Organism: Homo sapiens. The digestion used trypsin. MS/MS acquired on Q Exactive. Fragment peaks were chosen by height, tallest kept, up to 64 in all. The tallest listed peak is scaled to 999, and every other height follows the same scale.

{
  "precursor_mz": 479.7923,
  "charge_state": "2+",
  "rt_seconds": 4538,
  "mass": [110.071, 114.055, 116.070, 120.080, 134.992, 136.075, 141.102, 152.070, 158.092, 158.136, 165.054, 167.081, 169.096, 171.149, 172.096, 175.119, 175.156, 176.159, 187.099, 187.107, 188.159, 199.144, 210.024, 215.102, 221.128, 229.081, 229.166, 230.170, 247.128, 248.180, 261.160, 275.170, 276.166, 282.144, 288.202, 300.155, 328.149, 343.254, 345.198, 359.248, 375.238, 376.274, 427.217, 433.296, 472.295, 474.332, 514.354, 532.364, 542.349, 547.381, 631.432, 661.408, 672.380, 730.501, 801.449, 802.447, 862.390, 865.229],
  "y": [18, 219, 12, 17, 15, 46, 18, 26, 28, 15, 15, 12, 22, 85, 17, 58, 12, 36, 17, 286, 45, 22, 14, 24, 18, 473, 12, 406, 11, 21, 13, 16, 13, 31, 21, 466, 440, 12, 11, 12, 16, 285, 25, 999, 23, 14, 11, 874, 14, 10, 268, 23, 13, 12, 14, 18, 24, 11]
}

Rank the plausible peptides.
#1 [Acetyl]-ADVVVGK[TMT6plex] - 99%

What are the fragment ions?
114.055 = b1; 171.149 = int(VV-CO); 187.107 = int(DV-CO); 199.144 = int(VV); 215.102 = int(DV); 229.081 = b2; 230.170 = whole tag; 300.155 = a3; 328.149 = b3; 359.248 = y1-NH3; 376.274 = y1; 427.217 = b4; 433.296 = y2; 514.354 = y3-H2O; 532.364 = y3; 631.432 = y4; 730.501 = y5

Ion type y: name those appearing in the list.
y1, y2, y3, y4 and y5.

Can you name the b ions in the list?
b1, b2, b3 and b4.